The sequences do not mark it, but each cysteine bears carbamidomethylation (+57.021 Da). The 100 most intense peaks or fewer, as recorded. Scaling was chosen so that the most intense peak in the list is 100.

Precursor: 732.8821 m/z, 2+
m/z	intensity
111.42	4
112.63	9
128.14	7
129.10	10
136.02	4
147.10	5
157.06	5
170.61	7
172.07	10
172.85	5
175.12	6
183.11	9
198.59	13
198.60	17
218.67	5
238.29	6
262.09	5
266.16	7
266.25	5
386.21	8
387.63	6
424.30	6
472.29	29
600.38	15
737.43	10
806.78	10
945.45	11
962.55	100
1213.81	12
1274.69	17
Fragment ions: 175.12 y1, 472.29 y4, 600.38 y5, 737.43 y6, 962.55 y8, 172.07 b2, 266.16 int(HK)
Candidates:
* GNTTEPQHKPTVR 99%
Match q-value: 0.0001
Stretches of unproven order: G1-N2, T3-E5, P6-Q7, P10-V12

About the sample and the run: Taxon: Schistosoma mansoni. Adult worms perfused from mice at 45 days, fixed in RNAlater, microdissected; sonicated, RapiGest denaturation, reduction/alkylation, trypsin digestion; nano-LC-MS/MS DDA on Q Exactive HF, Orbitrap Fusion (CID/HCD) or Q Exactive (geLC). Sample conditions: material: esophageal fragment; time: adult, 45 days after mouse infection. Digestion: trypsin.